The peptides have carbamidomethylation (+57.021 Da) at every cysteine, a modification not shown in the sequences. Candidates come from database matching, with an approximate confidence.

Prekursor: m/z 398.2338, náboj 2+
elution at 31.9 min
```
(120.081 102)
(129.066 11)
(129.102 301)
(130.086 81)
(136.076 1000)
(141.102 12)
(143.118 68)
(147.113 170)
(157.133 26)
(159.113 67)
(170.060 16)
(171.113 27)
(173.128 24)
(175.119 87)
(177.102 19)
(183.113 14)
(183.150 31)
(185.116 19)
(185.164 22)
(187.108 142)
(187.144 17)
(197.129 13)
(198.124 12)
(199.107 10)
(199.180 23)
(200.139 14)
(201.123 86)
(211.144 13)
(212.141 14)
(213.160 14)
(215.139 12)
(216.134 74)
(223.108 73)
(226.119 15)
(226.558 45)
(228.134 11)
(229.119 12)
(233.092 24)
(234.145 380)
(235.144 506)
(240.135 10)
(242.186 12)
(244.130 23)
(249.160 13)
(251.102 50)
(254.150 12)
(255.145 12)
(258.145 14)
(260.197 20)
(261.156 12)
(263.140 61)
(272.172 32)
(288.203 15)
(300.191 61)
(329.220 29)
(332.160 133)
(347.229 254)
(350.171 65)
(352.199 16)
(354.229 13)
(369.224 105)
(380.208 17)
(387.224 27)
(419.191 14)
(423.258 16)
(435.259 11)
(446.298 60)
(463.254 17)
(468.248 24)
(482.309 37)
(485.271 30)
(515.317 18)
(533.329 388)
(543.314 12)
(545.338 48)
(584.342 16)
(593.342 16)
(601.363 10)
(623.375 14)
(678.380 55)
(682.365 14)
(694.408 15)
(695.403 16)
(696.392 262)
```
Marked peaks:
- y(1), 147.113
- y(2), 234.145
- y(3), 347.229
- y(4), 446.298
- y(5), 533.329
- y(6), 696.392
- b(2), 263.140
- b(3), 350.171
- y(1)-H2O, 129.102
- y(1)-NH3, 130.086
- y(2)-H2O, 216.134
- y(3)-H2O, 329.220
- y(4)-NH3++, 215.139
- y(5)-H2O, 515.317
- y(6)-H2O, 678.380
- b(3)-H2O, 332.160
- a(2), 235.144
- int. SV-CO, 159.113
- int. LS-CO, 173.128
- int. LS-H2O, 183.113
- int. VL-CO, 185.164
- int. SV, 187.108
- int. LS, 201.123
- int. VL, 213.160
- int. YS-CO, 223.108
- int. YS-H2O, 233.092
- int. YS, 251.102
- int. SVL, 300.191
- int. SVLS, 387.224
- int. YSVL, 463.254
- imm Y, 136.076
Likeliest peptide: VYSVLSK [almost certain]
PTMs: none
Elemental formula: C37H62N8O11
Calculated monoisotopic mass: 794.4538 Da
Protein: Indolepyruvate oxidoreductase subunit IorA (Ferpe_0303, H9UAA1)
Measured neutral mass: 794.453 Da
Order taken from the database: none

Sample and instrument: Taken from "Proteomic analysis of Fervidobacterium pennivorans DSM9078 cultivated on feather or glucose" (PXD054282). Material from Fervidobacterium pennivorans DSM 9078 was analysed. Recorded for this sample: strain: DSM 9078; genome: CP003260. Proteolysis was carried out with trypsin. Measurements were performed with Orbitrap Exploris 480 as the instrument.